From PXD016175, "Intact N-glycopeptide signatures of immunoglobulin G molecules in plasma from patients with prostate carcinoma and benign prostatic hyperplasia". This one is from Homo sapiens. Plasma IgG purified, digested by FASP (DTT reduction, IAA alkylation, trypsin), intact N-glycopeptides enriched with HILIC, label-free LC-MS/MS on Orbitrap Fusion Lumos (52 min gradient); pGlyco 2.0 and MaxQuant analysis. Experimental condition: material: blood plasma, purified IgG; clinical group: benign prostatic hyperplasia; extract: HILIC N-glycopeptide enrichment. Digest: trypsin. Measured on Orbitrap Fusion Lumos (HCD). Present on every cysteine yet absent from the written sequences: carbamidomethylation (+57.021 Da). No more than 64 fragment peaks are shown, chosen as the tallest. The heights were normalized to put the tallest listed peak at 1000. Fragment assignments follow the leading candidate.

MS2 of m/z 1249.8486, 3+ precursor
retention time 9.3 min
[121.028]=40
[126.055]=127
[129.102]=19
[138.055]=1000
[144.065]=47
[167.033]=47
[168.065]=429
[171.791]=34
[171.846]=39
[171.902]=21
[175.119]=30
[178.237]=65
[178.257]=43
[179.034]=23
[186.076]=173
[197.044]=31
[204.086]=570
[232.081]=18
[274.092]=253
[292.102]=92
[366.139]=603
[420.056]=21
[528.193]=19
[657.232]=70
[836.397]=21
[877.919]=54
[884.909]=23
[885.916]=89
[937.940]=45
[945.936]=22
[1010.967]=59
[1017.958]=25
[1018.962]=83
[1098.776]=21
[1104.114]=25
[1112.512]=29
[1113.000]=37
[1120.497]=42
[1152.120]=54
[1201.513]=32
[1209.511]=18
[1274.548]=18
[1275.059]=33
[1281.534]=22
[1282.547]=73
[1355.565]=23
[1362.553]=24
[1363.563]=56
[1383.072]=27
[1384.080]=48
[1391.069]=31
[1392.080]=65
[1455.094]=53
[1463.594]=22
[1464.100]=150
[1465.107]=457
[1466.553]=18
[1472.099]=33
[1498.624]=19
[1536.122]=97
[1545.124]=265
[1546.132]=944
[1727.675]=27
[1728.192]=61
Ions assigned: nothing assigned
Ranking: no reliable match